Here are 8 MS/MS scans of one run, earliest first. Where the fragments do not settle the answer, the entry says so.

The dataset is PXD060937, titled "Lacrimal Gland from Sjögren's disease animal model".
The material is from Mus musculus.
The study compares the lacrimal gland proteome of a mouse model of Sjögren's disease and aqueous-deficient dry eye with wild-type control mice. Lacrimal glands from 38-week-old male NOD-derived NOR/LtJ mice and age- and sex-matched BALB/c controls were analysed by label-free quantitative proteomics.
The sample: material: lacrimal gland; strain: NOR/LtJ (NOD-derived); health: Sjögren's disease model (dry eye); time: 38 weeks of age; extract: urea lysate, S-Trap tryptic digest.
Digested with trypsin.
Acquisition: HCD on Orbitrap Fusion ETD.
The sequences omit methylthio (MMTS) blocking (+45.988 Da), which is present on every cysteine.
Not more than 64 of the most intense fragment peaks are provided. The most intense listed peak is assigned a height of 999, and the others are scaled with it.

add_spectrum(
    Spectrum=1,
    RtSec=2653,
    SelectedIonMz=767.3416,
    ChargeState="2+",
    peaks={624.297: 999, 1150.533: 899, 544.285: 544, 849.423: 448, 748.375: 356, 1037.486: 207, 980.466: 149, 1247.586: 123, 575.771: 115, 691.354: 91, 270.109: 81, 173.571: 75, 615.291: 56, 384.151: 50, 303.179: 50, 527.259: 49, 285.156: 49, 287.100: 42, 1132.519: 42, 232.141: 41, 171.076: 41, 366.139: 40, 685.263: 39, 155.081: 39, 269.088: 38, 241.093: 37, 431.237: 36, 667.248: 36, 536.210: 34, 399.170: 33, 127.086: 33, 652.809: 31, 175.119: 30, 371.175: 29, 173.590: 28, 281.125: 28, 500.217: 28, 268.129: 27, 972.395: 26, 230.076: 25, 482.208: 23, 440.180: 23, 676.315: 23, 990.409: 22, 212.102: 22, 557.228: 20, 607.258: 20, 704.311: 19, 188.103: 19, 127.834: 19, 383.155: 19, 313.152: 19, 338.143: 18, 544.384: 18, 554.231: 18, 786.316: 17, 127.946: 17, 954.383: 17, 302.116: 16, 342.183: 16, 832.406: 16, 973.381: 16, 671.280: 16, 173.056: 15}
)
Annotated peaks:
m/z 175.119: y1
m/z 691.354: y6
m/z 748.375: y7
m/z 212.102: b3
m/z 786.316: b8
m/z 671.280: b14-H2O^2
Peptide candidates:
1) GGPDDRGMGGSRESR, 0.90

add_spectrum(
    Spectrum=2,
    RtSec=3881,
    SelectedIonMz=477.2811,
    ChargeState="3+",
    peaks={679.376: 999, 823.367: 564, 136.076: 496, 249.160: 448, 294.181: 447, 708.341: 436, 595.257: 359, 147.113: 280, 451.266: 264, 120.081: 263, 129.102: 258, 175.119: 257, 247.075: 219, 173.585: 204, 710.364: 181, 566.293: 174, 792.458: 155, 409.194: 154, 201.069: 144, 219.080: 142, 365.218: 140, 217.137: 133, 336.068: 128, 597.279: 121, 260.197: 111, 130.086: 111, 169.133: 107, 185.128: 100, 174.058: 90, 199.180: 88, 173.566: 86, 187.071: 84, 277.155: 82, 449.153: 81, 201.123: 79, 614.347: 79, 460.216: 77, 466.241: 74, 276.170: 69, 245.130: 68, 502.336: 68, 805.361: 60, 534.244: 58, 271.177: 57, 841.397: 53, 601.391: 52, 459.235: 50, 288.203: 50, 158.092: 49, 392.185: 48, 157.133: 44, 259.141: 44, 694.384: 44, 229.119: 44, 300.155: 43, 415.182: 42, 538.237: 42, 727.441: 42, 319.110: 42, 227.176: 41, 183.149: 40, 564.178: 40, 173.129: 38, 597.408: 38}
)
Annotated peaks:
m/z 175.119: y1
m/z 288.203: y2
m/z 502.336: y4
m/z 158.092: y1-NH3
m/z 271.177: y2-NH3
m/z 597.408: y5-H2O
Peptide candidates:
1) KEVSEEILTILR, 0.90

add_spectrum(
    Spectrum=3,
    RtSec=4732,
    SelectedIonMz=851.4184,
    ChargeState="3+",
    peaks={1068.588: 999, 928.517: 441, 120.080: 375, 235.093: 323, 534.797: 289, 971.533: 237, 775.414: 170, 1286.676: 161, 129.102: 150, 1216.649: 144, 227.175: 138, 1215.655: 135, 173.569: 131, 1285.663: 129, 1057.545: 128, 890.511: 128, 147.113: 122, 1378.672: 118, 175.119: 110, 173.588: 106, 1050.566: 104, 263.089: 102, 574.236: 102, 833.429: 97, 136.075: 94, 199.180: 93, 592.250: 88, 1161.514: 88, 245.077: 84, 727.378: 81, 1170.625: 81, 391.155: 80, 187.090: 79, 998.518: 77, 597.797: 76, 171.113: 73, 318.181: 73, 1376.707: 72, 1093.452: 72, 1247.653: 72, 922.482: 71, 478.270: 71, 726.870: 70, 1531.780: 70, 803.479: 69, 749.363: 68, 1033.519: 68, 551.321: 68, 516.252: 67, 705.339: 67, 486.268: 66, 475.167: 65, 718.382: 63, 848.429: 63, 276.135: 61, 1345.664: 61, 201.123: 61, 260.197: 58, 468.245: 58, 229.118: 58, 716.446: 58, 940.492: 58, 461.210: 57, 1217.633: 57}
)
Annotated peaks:
m/z 147.113: y1
m/z 551.321: y5
m/z 775.414: y7
m/z 971.533: y9
m/z 486.268: y9^2
m/z 1068.588: y10
m/z 534.797: y10^2
m/z 1215.655: y11
m/z 263.089: b2
m/z 129.102: y1-H2O
m/z 1050.566: y10-H2O
m/z 245.077: b2-H2O
m/z 235.093: a2
m/z 171.113: internal LG
m/z 201.123: internal SL
m/z 276.135: internal FQ
m/z 318.181: internal LGF
m/z 120.080: immonium F
m/z 1216.649: y11+i
Peptide candidates:
1) CLQSGVLFQDEAFPPVSHSLGFK, 0.90

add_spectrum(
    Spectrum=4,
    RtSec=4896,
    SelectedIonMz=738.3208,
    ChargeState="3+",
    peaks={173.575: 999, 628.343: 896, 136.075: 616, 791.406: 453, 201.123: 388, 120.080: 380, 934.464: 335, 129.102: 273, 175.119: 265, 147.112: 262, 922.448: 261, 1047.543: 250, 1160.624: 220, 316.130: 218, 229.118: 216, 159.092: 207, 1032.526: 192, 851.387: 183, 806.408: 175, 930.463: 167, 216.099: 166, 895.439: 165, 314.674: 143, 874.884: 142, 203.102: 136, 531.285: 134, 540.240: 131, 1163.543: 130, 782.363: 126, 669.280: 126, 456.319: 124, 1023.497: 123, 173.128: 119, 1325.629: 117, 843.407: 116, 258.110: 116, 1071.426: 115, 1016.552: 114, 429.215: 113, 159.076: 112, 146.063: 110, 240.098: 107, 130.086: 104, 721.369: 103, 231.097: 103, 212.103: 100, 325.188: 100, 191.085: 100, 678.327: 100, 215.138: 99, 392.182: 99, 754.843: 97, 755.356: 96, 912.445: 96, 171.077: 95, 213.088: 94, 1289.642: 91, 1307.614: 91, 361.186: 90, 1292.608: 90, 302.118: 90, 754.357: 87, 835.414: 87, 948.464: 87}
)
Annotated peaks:
m/z 147.112: y1
m/z 540.240: y4
m/z 669.280: y5
m/z 782.363: y6
m/z 895.439: y7
m/z 1163.543: y9
m/z 1292.608: y10
m/z 754.357: y12^2
m/z 129.102: y1-H2O
m/z 130.086: y1-NH3
m/z 302.118: b3-H2O
m/z 191.085: a2
Peptide candidates:
1) MSTEQENTEMHLIECMLK, 0.90

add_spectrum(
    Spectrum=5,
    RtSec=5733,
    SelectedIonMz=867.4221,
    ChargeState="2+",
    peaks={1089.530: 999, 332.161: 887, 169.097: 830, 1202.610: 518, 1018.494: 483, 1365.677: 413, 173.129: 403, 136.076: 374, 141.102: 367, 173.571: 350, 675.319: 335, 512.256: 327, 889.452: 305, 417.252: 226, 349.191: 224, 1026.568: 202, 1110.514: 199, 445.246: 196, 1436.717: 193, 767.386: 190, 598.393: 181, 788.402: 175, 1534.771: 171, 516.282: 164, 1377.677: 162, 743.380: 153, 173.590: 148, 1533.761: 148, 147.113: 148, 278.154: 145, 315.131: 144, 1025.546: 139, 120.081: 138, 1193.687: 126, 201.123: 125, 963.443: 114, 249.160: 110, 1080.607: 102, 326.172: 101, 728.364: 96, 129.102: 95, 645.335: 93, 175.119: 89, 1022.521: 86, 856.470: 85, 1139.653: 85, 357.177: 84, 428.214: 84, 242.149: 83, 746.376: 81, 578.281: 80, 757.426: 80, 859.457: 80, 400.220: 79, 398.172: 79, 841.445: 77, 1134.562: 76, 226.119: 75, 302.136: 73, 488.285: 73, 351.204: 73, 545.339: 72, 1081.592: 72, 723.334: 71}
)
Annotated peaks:
m/z 175.119: y1
m/z 545.339: y5
m/z 757.426: y7
m/z 963.443: y9
m/z 1110.514: y10
m/z 1377.677: y13
m/z 357.177: b4
m/z 242.149: a3
m/z 120.081: immonium F
Peptide candidates:
1) [+42.0106]-AGVSPAVFGCPDVTLGR, 0.90
Likely also present: SIPAYLAETLYYAMK (2+, m/z 867.45): y1 147.113, b2 201.123, y2 278.154, y3 349.191, y4 512.256, y5 675.319, y6 788.402, y7 889.452, y8 1018.494, y9 1089.530, y10 1202.610, y11 1365.677, y12 1436.717

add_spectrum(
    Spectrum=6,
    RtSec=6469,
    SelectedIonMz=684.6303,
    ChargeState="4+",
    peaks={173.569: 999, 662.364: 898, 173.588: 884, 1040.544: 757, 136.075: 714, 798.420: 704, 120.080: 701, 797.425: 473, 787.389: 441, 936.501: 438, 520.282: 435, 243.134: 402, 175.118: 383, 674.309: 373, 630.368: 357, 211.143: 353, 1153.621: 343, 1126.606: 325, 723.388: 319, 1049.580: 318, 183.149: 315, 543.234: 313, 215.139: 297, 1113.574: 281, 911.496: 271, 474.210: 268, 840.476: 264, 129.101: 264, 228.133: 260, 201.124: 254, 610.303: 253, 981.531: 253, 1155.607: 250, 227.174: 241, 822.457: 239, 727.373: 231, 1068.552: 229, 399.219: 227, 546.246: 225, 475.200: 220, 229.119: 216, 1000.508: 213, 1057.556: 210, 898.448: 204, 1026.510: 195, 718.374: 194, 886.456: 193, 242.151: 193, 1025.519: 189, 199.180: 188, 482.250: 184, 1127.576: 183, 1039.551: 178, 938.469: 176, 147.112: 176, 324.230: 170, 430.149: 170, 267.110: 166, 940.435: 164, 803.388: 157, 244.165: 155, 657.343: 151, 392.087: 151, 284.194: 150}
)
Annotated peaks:
m/z 175.118: y1
m/z 546.246: y4
m/z 674.309: y5
m/z 787.389: y6
m/z 886.456: y7
m/z 1000.508: y8
m/z 1113.574: y9
m/z 662.364: y11^2
m/z 1057.556: b9
m/z 482.250: y4-CH4SO
m/z 610.303: y5-CH4SO
m/z 723.388: y6-CH4SO
m/z 822.457: y7-CH4SO
m/z 936.501: y8-CH4SO
m/z 1049.580: y9-CH4SO
m/z 630.368: y11-CH4SO^2
m/z 718.374: y12-NH3^2
m/z 474.210: b4-H2O
m/z 475.200: b4-NH3
m/z 797.425: b7-H2O
m/z 798.420: b7-NH3
m/z 399.219: b7-H2O^2
m/z 911.496: b8-NH3
m/z 1039.551: b9-H2O
m/z 1040.544: b9-NH3
m/z 520.282: b9-H2O^2
m/z 1153.621: b10-NH3
m/z 324.230: internal PLI
Peptide candidates:
1) QPEHPLILELLEPLLNVIQHSM[+15.9949]R, 0.90

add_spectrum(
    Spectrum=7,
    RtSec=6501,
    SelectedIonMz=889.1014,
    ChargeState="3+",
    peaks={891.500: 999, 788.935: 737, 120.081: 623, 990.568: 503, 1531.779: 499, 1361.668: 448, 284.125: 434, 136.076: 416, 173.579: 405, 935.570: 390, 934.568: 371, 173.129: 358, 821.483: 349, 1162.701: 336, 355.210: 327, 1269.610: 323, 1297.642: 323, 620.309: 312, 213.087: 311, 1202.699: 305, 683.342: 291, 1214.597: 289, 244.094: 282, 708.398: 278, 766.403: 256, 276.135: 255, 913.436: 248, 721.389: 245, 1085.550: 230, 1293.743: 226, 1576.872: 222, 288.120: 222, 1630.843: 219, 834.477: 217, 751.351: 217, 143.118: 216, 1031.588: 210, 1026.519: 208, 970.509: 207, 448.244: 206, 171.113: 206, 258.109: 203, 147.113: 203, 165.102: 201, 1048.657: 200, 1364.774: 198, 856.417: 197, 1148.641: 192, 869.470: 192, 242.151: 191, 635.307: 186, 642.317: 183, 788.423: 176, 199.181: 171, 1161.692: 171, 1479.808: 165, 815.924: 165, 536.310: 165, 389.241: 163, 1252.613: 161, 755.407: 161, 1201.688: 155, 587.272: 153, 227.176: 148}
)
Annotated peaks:
m/z 147.113: y1
m/z 389.241: y3
m/z 536.310: y4
m/z 721.389: y6
m/z 834.477: y7
m/z 891.500: y8
m/z 990.568: y9
m/z 1148.641: y11
m/z 1297.642: y12
m/z 171.113: b2
m/z 683.342: b7
m/z 913.436: b9
m/z 1026.519: b10
m/z 1269.610: b12
m/z 143.118: a2
m/z 120.081: immonium F
Peptide candidates:
1) AVENPTATEIQDVCSAVGLNAFLEK, 0.99

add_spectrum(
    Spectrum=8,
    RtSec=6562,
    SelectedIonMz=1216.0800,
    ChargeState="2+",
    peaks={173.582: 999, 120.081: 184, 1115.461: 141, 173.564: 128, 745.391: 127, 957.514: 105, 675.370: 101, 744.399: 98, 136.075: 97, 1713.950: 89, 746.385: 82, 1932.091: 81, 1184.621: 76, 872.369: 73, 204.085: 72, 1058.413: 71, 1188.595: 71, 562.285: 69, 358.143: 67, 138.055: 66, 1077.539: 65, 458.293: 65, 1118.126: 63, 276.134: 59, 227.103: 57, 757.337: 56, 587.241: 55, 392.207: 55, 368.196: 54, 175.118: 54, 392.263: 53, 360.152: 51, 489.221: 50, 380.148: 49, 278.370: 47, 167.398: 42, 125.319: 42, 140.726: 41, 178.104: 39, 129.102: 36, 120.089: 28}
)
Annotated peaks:
m/z 587.241: y4
m/z 757.337: y6
m/z 872.369: y7
m/z 1058.413: y9
m/z 1115.461: y10
m/z 129.102: y1-H2O
m/z 957.514: b9-H2O
m/z 136.075: immonium Y
Peptide candidates:
1) IDTYLNAALDLLGGEDGLCQYK, 0.60